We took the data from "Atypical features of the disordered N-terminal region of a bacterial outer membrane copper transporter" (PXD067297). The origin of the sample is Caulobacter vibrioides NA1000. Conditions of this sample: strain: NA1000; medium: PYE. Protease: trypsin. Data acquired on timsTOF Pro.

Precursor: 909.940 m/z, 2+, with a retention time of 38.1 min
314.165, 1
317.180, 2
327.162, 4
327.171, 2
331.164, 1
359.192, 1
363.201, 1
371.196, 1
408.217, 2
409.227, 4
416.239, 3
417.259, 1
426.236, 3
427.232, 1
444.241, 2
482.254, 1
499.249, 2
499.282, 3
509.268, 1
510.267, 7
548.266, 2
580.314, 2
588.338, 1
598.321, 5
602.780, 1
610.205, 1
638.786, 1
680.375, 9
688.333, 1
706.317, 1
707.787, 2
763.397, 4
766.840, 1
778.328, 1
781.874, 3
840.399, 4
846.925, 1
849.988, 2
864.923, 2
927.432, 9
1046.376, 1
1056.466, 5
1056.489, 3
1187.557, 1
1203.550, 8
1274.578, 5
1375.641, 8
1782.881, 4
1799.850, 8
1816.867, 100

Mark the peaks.
409.227 y3 +AYR, 510.267 y4 +T, 680.375 y6 +GL, 840.399 y7 +C[+57.0215], 927.432 y8 +S, 1056.489 y9 +E, 1203.550 y10 +F, 1274.578 y11 +A, 1375.641 y12 +T, 688.333 y12^2+, 444.241 b5, 763.397 b8 +TAF, 327.162 b4-18, 426.236 b5-18, 598.321 b7-18, 359.192 int SVTA

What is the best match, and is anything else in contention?
VGTSVTAFESC[+57.0215]GLTAYR (very strong, 99%)

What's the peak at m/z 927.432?
That peak, m/z 927.432, is y8: the last 8 residues (SCGLTAYR), charge 1+.

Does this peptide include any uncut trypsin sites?
No site was missed.